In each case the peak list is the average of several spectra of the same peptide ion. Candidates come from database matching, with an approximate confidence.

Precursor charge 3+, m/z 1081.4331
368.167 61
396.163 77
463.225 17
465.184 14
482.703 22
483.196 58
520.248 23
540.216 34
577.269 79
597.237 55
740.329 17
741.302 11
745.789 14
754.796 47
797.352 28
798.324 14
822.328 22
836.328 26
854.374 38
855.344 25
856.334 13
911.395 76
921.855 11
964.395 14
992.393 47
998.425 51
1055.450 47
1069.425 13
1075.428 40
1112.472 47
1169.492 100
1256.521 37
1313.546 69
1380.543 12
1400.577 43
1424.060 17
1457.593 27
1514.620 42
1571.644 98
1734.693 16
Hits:
1. SGGGHSGGSGGGHSGGSGGNYGGGSGSGGGSGGGYGGGSGSR, probability 99%
Chemical formula: C122H180N50O56; Matched intensity: 92%; Protein: Keratin, type I cytoskeletal 9 (KRT9, P35527); Position in protein: 538-579; Residues the ladder does not order: S1-H5, S9-H13, S14-N20, G38-R42
Peak identities: 368.167 -> a5, 396.163 -> b5, 463.225 -> y5, 465.184 -> b6-H2O, 483.196 -> b6, 520.248 -> y6, 540.216 -> b7, 577.269 -> y7, 597.237 -> b8, 740.329 -> y8, 745.789 -> b20-H2O^2, 754.796 -> b20^2, 797.352 -> y9, 836.328 -> b21^2, 854.374 -> y10, 911.395 -> y11, 921.855 -> b24^2, 964.395 -> a13, 992.393 -> b13, 998.425 -> y12, 1055.450 -> y13, 1075.428 -> precursor-H2O^3, 1112.472 -> y14, 1169.492 -> y15, 1256.521 -> y16, 1313.546 -> y17, 1380.543 -> y36^2, 1400.577 -> y18, 1424.060 -> y37^2, 1457.593 -> y19, 1514.620 -> y20, 1571.644 -> y21, 1734.693 -> y22

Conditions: organism=Homo sapiens. Fragment ions were generated by HCD.